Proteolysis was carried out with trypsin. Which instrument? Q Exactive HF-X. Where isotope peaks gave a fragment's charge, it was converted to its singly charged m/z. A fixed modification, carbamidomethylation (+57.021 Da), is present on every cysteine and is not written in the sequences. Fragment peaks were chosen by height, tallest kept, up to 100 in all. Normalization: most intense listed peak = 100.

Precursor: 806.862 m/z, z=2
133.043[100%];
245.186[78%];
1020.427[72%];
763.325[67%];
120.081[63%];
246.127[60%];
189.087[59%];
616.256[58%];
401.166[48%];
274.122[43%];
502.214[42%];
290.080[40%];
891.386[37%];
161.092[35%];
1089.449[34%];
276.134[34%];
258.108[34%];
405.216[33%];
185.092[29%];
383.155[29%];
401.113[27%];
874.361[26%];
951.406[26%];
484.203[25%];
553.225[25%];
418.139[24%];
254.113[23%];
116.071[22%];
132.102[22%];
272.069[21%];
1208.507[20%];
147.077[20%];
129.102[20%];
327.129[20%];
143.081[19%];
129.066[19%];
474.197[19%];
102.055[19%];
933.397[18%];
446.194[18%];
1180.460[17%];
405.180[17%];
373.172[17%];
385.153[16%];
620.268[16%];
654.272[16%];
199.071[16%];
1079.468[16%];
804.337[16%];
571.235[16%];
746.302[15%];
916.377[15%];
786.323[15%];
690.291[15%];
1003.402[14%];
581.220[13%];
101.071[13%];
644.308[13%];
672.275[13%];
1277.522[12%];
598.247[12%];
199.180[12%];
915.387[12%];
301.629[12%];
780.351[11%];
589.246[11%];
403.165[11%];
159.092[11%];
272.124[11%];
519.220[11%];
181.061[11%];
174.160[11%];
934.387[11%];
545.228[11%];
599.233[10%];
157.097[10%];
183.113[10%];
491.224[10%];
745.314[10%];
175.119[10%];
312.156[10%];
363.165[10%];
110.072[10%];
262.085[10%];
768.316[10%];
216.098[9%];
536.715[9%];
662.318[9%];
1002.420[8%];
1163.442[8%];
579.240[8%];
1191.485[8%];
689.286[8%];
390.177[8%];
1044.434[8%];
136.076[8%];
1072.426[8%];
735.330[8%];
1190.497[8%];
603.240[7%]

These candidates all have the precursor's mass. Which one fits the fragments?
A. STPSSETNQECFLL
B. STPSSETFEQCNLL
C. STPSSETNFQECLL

Candidate C.

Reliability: 95%
Assignments:
- immonium C(cam), 133.043
- y2, 245.186
- immonium F, 120.081
- b2, 189.087
- int PSSETN, 616.256
- int PSSE, 401.166
- int PSSET, 502.214
- a2, 161.092
- y3, 405.216
- b9, 951.406
- int QEC, 418.139
- int PSS-H2O, 254.113
- y1, 132.102
- b11, 1208.507
- immonium E, 102.055
- b9-H2O, 933.397
- b4, 373.172
- int ECL-H2O, 385.153
- b10, 1079.468
- b8, 804.337
- b6-H2O, 571.235
- b8-H2O, 786.323
- b7, 690.291
- immonium Q, 101.071
- y5-H2O, 644.308
- b6, 589.246
- int ECL, 403.165
- int PSS, 272.124
- int NFQE, 519.220
- b9-NH3, 934.387
- int TNFQ, 491.224
- int TNF, 363.165
- y5, 662.318
- b11-NH3, 1191.485
- int NFQ, 390.177
- b11-H2O, 1190.497